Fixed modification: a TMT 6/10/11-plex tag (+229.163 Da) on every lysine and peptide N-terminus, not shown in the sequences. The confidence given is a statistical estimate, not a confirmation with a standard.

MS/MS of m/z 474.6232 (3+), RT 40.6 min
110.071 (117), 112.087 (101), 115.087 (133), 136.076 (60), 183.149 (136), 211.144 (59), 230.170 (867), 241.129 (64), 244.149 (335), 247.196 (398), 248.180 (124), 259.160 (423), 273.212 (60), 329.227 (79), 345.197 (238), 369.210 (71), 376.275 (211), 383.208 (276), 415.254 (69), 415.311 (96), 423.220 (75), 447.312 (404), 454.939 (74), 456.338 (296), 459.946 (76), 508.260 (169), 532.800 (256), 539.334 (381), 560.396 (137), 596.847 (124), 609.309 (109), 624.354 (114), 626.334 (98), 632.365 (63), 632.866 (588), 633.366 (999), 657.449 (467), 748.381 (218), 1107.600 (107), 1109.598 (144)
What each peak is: 376.275 = y1 | 447.312 = y2 | 560.396 = y3 | 657.449 = y4 | 329.227 = y4²⁺ | 539.334 = y7²⁺ | 345.197 = b1 | 508.260 = b2 | 609.309 = b3 | 383.208 = b4²⁺ | 748.381 = b4-NH3 | 423.220 = b5-NH3²⁺ | 112.087 = immonium R-NH3 | 136.076 = immonium Y | 230.170 = tag ion
Best match: DYTRPLAK
Estimated probability: 0.99
PTMs: only the fixed ones
Molecular formula: C59[13C]8H110N14[15N]2O17
Precursor mass error: +2.4 ppm
Backbone bonds with an ion: 7 of 7
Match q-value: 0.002
Organism: Plasmodium falciparum
Measured neutral mass: 1420.848 Da
Residues whose order the peaks leave open: none

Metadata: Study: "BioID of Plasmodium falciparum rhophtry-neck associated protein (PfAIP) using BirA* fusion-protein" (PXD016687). The sample was sourced from Plasmodium falciparum. Conditions of this sample: material: schizont-infected erythrocytes; genotype: PfAIP-2xFKBP-GFP with mCherry-FRB-BirA* ligase; extract: streptavidin enrichment of biotinylated proteins; method: TMT labelling, nanoLC-MS/MS Q Exactive Plus, positive DDA; mixed samples: rapalog-treated and untreated. Proteins were proteolysed with trypsin.